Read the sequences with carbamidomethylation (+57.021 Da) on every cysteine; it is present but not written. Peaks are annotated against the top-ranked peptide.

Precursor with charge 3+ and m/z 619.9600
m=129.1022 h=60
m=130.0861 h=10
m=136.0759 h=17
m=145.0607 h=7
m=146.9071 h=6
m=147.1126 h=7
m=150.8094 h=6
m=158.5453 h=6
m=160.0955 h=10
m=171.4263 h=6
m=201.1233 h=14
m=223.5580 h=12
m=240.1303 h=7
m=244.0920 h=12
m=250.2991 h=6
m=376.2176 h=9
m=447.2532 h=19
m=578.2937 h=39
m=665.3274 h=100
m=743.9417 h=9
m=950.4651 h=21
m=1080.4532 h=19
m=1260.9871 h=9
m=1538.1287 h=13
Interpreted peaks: y1+ 147.1126 | y4+ 376.2176 | y5+ 447.2532 | y6+ 578.2937 | y7+ 665.3274 | y10+ 950.4651 | b2+ 145.0607 | b12+ 1080.4532 | y1-H2O+ 129.1022 | y1-NH3+ 130.0861 | y2-NH3+ 201.1233 | AGD internal 244.0920 | imm Y 136.0759
Leading candidate: GSGTAGKDYAGDLSMASAAK
Confidence: 90%
Not ruled out: none
PTMs: none
Matched intensity: 79%
Organism: Nitrososphaera viennensis
Measured neutral mass: 1856.858 Da
Stretches of unproven order: G1-S2, G3-A10, G11-D12, S17-A19

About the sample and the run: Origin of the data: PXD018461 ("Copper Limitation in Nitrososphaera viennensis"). Sample from Nitrososphaera viennensis EN76. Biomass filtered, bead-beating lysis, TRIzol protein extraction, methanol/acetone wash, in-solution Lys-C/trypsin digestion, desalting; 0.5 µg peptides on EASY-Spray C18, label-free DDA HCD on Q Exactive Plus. Recorded for this sample: strain: EN76; material: cells; treatment: copper limitation (TETA chelator); time: 13 days; extract: TRIzol protein extract. Proteins were cut into peptides with trypsin. The peptides were measured on Q Exactive Plus. Processing: isotope clusters collapsed and converted to charge 1; other peaks left as measured.